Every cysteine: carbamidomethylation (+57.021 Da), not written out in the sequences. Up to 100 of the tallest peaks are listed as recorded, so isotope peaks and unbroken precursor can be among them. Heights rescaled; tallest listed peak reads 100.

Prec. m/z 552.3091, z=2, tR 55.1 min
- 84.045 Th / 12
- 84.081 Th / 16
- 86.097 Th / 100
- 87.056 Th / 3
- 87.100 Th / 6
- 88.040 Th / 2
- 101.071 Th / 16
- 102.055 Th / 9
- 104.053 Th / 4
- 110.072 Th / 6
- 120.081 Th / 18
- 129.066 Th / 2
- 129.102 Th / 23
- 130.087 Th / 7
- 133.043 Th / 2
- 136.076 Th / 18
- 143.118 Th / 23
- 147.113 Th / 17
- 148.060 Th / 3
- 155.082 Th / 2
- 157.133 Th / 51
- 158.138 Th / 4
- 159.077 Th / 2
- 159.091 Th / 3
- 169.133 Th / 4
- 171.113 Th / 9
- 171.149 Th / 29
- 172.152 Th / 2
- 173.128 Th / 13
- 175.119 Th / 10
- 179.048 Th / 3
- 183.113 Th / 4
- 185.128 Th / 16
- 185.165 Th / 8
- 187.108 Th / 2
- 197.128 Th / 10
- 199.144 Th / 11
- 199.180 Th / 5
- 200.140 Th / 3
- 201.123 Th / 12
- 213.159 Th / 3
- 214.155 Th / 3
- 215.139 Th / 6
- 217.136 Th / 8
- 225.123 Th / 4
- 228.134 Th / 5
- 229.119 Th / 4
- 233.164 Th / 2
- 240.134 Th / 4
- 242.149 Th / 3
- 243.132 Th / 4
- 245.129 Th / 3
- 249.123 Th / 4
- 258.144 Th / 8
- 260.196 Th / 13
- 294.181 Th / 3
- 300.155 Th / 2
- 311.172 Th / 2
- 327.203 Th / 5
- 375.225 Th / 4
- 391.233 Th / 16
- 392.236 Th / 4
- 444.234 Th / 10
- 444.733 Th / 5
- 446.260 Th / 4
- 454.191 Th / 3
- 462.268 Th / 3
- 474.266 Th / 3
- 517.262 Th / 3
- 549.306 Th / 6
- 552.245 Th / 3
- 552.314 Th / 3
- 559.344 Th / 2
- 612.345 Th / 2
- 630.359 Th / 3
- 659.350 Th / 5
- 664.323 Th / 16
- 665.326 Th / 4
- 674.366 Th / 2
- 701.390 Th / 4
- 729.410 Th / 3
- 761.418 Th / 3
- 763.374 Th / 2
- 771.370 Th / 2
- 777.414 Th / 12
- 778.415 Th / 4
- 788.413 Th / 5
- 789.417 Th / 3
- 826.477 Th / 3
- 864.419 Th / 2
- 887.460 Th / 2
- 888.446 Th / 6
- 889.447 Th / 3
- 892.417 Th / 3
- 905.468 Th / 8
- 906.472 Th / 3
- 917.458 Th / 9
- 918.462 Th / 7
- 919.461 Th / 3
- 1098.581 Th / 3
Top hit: VVQIDSAPFK, 99%
Formula: C51H82N12O15; Monoisotopic mass: 1102.6023 Da; Error: +1.3 ppm; Intensity explained: 48%; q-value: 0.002; Protein match: 40S ribosomal protein S8 (GL50803_005845, A8B252); Position in protein: 110-119; Termini: one end was not made by the enzyme
Ions assigned: y1 147.113; y2 294.181; y3 391.233; y4 462.268; y5 549.306; y6 664.323; y7 777.414; y8 905.468; b2 199.144; b3 327.203; y1-H2O 129.102; y1-NH3 130.087; y8-H2O 887.460; y8-NH3 888.446; y8-H2O²⁺ 444.234; a2 171.149; Imm-Q-NH3 84.045; Imm-K-NH3 84.081; Imm-L/I 86.097; Imm-D 88.040; Imm-Q 101.071; Imm-F 120.081; Imm-L/I M+1 87.100; a2 M+1 172.152; y3 M+1 392.236; y8-H2O²⁺ M+1 444.733; y6 M+1 665.326; y7 M+1 778.415; y8-NH3 M+1 889.447; y8 M+1 906.472

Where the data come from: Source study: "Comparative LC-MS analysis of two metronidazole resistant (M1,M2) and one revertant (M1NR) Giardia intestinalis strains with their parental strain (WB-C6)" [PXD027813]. Origin (species): Giardia lamblia ATCC 50803. Sample details: material: trophozoite cells; medium: TYI-S-33; strain: WB-C6; genotype: parental, metronidazole sensitive. Digestion of the proteins employed trypsin. MS/MS on Q Exactive Plus, fragmentation by HCD.